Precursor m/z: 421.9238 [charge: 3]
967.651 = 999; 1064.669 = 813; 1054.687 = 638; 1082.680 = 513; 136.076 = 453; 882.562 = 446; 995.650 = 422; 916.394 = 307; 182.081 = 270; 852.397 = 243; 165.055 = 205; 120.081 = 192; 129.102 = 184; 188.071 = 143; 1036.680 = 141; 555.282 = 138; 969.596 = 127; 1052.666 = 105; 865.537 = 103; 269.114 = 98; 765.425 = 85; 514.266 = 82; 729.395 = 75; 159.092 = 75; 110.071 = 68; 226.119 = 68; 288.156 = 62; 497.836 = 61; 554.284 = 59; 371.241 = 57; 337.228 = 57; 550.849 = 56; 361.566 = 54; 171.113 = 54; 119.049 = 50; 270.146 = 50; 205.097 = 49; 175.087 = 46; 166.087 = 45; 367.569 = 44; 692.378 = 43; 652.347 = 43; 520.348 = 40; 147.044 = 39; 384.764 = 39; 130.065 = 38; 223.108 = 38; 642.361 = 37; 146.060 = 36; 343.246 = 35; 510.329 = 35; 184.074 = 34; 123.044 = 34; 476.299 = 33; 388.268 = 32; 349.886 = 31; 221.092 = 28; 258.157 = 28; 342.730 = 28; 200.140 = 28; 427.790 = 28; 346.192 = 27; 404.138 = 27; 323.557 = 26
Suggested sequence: RTIKIRNISY
Estimated probability: 0.99
Could also be: n/a
PTMs: none | Molecular formula: C56H98N18O15 | Theoretical neutral mass: 1262.7459 Da | Intensity explained: 59% | From protein: Leucine-rich repeat-containing protein 58 (LRRC58, Q96CX6) | Residues: 268-277
Annotation:
  967.651 a8
  1064.669 b9-H2O
  1054.687 a9
  1082.680 b9
  136.076 imm. Y
  882.562 b7
  995.650 b8
  182.081 y1
  865.537 b7-NH3
  269.114 y2
  765.425 y6
  371.241 b3
  652.347 y5
  384.764 b6²⁺
  343.246 a3
  258.157 b2

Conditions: Sample organism: Homo sapiens. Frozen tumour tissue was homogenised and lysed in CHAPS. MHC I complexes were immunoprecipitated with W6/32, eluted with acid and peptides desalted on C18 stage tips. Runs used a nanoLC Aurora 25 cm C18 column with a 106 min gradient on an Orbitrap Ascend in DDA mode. Sample conditions: material: primary tumor tissue (colon); clinical group: colorectal adenocarcinoma; extract: HLA class I peptides (W6/32 immunoprecipitation). No protease was used to prepare these peptides. The measurements were made on Orbitrap Ascend.